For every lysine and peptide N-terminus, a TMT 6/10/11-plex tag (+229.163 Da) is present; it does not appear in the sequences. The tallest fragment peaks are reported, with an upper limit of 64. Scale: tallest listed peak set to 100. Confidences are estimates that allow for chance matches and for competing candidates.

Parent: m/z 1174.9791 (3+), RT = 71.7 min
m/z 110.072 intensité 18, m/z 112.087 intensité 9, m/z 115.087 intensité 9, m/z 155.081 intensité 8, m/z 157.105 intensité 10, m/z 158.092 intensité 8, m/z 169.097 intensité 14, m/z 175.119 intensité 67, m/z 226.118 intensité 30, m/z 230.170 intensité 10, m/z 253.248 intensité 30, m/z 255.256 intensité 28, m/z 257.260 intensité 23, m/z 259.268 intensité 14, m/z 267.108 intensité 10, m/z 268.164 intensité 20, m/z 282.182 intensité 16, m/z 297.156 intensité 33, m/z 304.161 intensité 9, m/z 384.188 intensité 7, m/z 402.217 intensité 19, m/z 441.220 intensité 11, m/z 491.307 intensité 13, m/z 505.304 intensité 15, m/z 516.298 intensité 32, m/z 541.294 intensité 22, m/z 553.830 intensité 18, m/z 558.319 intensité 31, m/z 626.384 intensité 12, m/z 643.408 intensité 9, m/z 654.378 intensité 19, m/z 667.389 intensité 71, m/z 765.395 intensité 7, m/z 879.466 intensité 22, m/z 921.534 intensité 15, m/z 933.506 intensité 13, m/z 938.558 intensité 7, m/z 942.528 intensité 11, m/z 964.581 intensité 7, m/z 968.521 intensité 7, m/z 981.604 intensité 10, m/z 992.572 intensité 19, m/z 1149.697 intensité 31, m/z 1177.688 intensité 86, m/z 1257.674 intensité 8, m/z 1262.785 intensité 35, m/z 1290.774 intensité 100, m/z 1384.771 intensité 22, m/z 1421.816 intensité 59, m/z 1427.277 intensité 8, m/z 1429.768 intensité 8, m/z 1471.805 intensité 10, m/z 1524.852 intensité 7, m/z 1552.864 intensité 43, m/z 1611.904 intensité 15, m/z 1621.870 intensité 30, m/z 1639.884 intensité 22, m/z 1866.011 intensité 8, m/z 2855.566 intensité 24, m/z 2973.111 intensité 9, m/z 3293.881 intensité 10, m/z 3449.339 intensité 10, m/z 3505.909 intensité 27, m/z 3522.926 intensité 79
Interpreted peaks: 175.119 is y_1 +R, 304.161 is y_2 +E, 441.220 is y_3 +H, 667.389 is y_5 +LL, 879.466 is y_7 +PD, 942.528 is y_17++, 1257.674 is y_23++, 402.217 is b_2 +GD, 558.319 is b_3 +R, 938.558 is b_7, 505.304 is b_8++ +A, 553.830 is b_9++ +P, 1177.688 is b_10 +A, 1290.774 is b_11 +L, 1421.816 is b_12 +M, 1552.864 is b_13 +M, 1639.884 is b_14 +S, 968.521 is b_17++ +PQA, 158.092 is y_1-NH3, 765.395 is y_6-NH3, 1384.771 is y_12-NH3, 1471.805 is y_13-NH3, 541.294 is b_3-NH3, 654.378 is b_4-NH3, 921.534 is b_7-NH3, 992.572 is b_8-NH3, 1621.870 is b_14-H2O, 1149.697 is a_10, 1262.785 is a_11, 1524.852 is a_13, 3522.926 is precursor, 155.081 is internal PG, 169.097 is internal AP, 226.118 is internal PQ, 267.108 is internal HE, 268.164 is internal PLG, 282.182 is internal PAL, 297.156 is internal PQA, 384.188 is internal SPQA, 110.072 is immonium H, 112.087 is immonium R-NH3, 230.170 is intact tag
Candidate: GDRLPLGAPALMMSPQAVSPGLVRPDLLHER
Conf.: confident, 99%
Modified residues: only the fixed ones
Elemental formula: C152[13C]4H261N44[15N]O43S2
Precursor mass error: -0.3 ppm
Intensity explained: 77%
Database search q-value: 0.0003
Species: Pisum sativum
Neutral mass: 3521.915 Da
Residues the ladder does not order: G1-D2, L4-G7, P15-A17, V18-R24, P25-D26

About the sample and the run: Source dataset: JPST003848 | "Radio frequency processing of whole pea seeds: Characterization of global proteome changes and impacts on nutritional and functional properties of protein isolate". The material is from Lathyrus oleraceus subsp. oleraceus. The sample: material: seed protein isolate. Protease: trypsin. MS instrument: Q Exactive.